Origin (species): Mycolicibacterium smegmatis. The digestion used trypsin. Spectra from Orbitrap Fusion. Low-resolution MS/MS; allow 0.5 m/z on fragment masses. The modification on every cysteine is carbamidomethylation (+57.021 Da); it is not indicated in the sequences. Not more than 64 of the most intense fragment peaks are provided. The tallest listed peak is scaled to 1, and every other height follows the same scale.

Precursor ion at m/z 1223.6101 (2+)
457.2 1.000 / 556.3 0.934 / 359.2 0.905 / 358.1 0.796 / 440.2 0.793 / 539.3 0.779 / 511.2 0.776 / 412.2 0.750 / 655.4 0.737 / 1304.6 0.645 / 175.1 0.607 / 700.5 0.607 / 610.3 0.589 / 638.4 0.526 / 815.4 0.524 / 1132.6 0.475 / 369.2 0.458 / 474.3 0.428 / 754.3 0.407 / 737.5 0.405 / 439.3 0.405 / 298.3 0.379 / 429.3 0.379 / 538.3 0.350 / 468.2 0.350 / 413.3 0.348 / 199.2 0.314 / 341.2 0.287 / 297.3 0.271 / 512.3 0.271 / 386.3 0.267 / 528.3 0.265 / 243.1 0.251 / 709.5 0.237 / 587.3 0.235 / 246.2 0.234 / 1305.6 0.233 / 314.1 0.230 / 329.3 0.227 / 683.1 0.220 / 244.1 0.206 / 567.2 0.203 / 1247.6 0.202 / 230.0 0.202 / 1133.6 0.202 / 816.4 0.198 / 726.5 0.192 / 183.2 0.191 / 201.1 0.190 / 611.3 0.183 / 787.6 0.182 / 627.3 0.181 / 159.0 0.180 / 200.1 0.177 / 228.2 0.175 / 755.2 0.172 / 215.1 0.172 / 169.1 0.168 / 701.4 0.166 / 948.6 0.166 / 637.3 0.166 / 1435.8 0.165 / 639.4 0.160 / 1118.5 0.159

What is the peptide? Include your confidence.
AGNDVVVVVSAMGDTTDDLLDLAR
How sure: confident
Also possible: -

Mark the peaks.
175.1 y1, 246.2 y2, 359.2 y3, 474.3 y4, 587.3 y5, 700.5 y6, 815.4 y7, 1132.6 y10, 1247.6 y11, 1304.6 y12, 1435.8 y13, 243.1 b3, 358.1 b4, 457.2 b5, 556.3 b6, 655.4 b7, 754.3 b8, 228.2 y2-H2O, 709.5 y13-H2O^2, 439.3 b5-H2O, 440.2 b5-NH3, 538.3 b6-H2O, 539.3 b6-NH3, 637.3 b7-H2O, 638.4 b7-NH3, 737.5 b8-NH3, 215.1 a3, 528.3 a6, 627.3 a7, 341.2 y3-H2O or b4-NH3, 639.4 b7-NH3 M+1, 701.4 y6 M+1, 755.2 b8 M+1, 816.4 y7 M+1, 1133.6 y10 M+1, 1305.6 y12 M+1

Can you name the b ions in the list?
b3, b4, b5, b6, b7 and b8.

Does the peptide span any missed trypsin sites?
None were missed.

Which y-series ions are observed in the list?
y1, y2, y3, y4, y5, y6, y7, y10, y11, y12 and y13.

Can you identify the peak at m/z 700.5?
Ion y6 is the peak at m/z 700.5: the last 6 residues (LLDLAR), charge 1+.